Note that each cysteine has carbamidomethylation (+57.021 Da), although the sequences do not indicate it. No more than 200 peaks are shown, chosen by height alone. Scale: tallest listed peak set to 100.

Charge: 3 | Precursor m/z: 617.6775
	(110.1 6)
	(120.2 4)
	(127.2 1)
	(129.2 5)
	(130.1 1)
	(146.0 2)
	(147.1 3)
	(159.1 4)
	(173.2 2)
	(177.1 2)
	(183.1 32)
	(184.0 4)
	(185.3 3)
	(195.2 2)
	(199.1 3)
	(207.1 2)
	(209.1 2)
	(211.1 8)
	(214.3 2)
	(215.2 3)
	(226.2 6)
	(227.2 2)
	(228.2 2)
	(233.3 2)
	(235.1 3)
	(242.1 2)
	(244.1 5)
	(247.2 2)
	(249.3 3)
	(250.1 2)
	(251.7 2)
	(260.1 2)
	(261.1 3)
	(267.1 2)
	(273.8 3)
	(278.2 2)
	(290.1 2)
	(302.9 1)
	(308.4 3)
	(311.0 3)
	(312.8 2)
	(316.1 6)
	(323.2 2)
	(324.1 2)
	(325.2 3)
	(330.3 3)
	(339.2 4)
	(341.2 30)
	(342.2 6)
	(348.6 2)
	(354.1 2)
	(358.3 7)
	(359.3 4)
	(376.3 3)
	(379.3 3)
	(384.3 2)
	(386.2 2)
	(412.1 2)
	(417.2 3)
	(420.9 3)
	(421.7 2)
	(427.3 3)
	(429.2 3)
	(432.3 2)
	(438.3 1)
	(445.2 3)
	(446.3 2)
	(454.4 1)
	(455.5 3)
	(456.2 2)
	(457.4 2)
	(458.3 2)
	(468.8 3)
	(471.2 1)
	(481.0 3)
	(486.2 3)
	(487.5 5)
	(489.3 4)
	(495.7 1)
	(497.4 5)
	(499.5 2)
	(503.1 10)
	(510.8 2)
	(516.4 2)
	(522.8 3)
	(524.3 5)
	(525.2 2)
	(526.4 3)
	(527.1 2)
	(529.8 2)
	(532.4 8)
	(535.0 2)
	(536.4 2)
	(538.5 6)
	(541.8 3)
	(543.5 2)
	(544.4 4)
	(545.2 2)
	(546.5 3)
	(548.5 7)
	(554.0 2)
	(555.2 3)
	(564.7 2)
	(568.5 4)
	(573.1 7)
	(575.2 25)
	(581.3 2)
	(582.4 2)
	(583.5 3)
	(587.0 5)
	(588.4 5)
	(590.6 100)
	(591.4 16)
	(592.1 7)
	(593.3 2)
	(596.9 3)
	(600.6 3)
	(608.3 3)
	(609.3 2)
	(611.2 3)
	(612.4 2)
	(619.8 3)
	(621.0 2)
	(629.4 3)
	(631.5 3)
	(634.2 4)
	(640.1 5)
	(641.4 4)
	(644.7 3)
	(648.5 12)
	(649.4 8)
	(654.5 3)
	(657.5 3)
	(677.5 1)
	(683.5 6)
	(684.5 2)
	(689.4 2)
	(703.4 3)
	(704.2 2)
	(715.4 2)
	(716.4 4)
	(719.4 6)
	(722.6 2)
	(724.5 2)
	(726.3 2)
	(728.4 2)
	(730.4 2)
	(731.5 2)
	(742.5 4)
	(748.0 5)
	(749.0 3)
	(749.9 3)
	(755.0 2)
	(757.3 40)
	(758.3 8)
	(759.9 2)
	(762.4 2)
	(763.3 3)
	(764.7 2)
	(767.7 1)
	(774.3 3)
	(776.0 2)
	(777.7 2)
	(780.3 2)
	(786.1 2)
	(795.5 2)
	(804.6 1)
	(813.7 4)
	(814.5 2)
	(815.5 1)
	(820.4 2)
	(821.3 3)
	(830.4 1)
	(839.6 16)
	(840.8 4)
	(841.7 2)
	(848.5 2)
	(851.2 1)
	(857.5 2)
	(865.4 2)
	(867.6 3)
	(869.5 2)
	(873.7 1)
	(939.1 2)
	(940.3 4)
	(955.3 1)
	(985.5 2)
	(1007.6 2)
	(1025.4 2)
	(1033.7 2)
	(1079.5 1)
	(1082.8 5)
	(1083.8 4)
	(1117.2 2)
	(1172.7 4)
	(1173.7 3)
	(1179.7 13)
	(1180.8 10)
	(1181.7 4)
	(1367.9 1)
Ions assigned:
147.1	y1+
244.1	y2+
341.2	y3+
648.5	y6+
719.4	y7+
985.5	y9+
541.8	y10++
1179.7	y11+
590.6	y11++
757.3	y14++
575.2	y16+++
339.2	b4+
486.2	b5+
839.6	y8-NH3+
110.1	imm(H)
120.2	imm(F)
840.8	y8-NH3+ isotope
1180.8	y11+ isotope
Proposed peptides: {"GAPIFSVPPEHAPPLPPK": "99%"}
Calculated mass: 1850.0091 Da
Cleavages seen: 11 of 17
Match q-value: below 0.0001
Source protein: Alveolin domain containing intermediate filament IMC5 (ALV11, S8EX64)
Position in protein: 501-518
Taxon: Toxoplasma gondii

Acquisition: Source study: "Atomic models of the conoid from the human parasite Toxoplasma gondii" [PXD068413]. The sample derives from Toxoplasma gondii. Proteolysis: trypsin. Spectrometer: Orbitrap Eclipse. MS2 resolution: low (0.5 m/z tolerance).